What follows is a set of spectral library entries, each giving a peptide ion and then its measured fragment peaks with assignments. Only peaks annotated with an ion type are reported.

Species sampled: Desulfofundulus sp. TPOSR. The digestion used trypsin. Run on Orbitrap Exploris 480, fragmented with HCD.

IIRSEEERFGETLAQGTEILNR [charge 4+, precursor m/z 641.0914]
101.071 27 Q immonium
102.055 10 E immonium
120.081 12 F immonium
141.067 4 int(GT-H2O)
159.077 6 int(GT)
175.119 12 y_1
200.104 7 int(AQ)
231.098 3 int(ET)
289.163 15 y_2
392.721 8 y_7-H2O++
402.248 37 y_3
456.750 15 y_8-H2O++
483.250 5 b_12+++
515.332 46 y_4
636.840 14 parent-NH3++++
637.091 8 parent-NH3++++ isotope
644.375 38 y_5
673.841 23 b_11++
715.360 24 b_12-H2O++
724.365 89 b_12++
728.398 5 b_6
745.422 17 y_6
771.898 4 b_13-H2O++
772.402 5 b_13-NH3++
780.908 98 b_13++
784.432 23 y_7-H2O
802.442 82 y_7
816.426 100 b_14++
857.431 9 b_7
880.459 36 b_15++
908.970 18 b_16++
912.490 8 y_8-H2O
913.485 10 y_8-NH3
930.502 13 y_8
983.529 4 y_9-H2O
1001.532 5 y_9
1015.505 5 b_18-NH3++
1024.015 17 b_18++
Conf.: 99%